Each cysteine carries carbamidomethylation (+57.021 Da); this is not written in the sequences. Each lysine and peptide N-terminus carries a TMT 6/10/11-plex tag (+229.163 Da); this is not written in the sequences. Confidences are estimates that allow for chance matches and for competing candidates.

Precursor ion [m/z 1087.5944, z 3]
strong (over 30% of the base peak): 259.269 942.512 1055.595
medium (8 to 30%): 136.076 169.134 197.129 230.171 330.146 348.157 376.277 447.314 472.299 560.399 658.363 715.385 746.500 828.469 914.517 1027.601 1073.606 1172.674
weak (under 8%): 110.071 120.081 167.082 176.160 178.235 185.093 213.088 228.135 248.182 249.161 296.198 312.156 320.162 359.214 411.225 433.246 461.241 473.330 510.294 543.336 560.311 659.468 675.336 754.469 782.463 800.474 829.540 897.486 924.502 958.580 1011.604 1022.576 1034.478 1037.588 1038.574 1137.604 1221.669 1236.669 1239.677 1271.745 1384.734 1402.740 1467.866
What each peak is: {"y_1+": 376.277, "y_2+": 447.314, "y_3+": 560.399, "y_4+": 659.468, "y_5+": 746.500, "y_7+": 1022.576, "y_8+": 1137.604, "y_9+": 1236.669, "b_1+": 359.214, "b_2+": 472.299, "b_3+": 543.336, "b_4+": 658.363, "b_5+": 715.385, "b_6+": 828.469, "b_7+": 942.512, "b_8+": 1055.595, "b_10+": 1239.677, "b_11+": 1402.740, "y_6-CH4SO+": 829.540, "y_7-CH4SO+": 958.580, "y_8-CH4SO+": 1073.606, "y_9-CH4SO+": 1172.674, "y_10-CH4SO+": 1271.745, "y_12-CH4SO+": 1467.866, "b_7-H2O+": 924.502, "b_8-H2O+": 1037.588, "b_8-NH3+": 1038.574, "b_10-H2O+": 1221.669, "b_11-H2O+": 1384.734, "a_6+": 800.474, "a_7+": 914.517, "a_8+": 1027.601, "internal PS-H2O": 167.082, "internal PV-CO": 169.134, "internal PS": 185.093, "internal PV": 197.129, "internal DP": 213.088, "internal LN": 228.135, "internal PVV": 296.198, "internal VDP": 312.156, "internal PSY-H2O": 330.146, "internal PSY": 348.157, "internal VDPV": 411.225, "internal IPSY": 461.241, "internal PVVVD": 510.294, "internal PSYIV": 560.311, "internal PSYIVD": 675.336, "imm. Y": 136.076, "cleaved tag": 230.171}
Candidate peptides:
- EIADGLNIPSYIVDPVVVDEM(+15.99)SVLAK [very high]
Mods: oxidation on M21
Theoretical neutral mass: 3259.7667 Da
Error: -1.6 ppm
Intensity explained: 87%
Cleavages seen: 18 of 25
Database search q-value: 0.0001
Source protein: Probable butyrate kinase (buk, P54532)
Organism: Bacillus subtilis
Order not shown by the fragments: P9-S10, I12-V17, E20-M21

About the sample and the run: The sample was taken from Bacillus subtilis PY79. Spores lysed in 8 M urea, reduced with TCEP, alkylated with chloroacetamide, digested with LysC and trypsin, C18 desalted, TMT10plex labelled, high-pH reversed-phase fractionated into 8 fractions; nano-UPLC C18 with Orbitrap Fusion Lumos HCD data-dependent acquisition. Conditions of this sample: strain: PY79; material: mature spores; extract: high pH reversed-phase peptide fraction; fraction: 4. For digestion, trypsin was used.